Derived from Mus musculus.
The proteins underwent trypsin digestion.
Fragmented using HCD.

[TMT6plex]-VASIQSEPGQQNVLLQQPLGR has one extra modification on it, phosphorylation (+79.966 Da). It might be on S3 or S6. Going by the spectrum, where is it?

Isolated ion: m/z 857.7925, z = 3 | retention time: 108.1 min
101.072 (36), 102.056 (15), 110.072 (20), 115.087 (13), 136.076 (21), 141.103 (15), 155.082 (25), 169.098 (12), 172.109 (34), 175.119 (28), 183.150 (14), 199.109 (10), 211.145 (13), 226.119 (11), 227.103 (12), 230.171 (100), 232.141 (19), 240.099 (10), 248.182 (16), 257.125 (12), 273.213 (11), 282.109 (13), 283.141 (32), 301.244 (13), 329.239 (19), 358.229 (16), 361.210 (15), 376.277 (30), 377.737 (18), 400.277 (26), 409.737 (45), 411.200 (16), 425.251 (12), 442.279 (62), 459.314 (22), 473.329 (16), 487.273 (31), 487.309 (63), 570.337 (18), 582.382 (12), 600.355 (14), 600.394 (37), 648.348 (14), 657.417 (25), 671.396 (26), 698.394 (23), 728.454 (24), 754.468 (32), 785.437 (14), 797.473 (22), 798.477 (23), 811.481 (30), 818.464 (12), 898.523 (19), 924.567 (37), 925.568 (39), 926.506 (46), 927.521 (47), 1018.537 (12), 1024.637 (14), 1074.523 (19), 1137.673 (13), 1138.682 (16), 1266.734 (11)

The modification is located at S6, i.e. [TMT6plex]-VASIQS[Phospho]EPGQQNVLLQQPLGR. The observation of b3 at 487.309, b4 at 600.394 and b5 at 728.454 is consistent with S6 and inconsistent with S3.

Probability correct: 99%
Interpreted peaks: 175.119 y1; 232.141 y2; 442.279 y4; 570.337 y5; 698.394 y6; 811.481 y7; 924.567 y8; 1137.673 y10; 329.239 b1; 400.277 b2; 487.309 b3; 600.394 b4; 728.454 b5; 425.251 y4-NH3; 582.382 b4-H2O; 797.473 b6-H3PO4; 301.244 a1; 459.314 a3; 283.141 int(PGQ); 411.200 int(PGQQ); 101.072 Imm-Q; 102.056 Imm-E; 230.171 tag ion; 798.477 b6-H3PO4+i; 925.568 y8+i; 1138.682 y10+i